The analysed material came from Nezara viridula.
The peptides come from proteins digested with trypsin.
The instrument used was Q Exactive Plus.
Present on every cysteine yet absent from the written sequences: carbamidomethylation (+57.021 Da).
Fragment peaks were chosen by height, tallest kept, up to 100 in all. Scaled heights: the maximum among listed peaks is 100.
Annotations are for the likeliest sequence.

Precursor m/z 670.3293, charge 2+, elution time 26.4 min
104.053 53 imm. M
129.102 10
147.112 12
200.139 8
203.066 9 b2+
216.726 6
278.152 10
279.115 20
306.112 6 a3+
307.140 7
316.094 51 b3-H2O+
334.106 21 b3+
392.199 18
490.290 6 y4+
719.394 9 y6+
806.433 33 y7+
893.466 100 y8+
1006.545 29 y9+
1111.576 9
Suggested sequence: DSMLSSTQLTTR - confident
PTMs: none; Formula: C53H94N16O22S; Intensity explained: 76%; Bond coverage: 6 of 11; Taxon: Nezara viridula; Measured neutral mass: 1338.644 Da; Order taken from the database: D1-S2, T7-Q8, L9-R12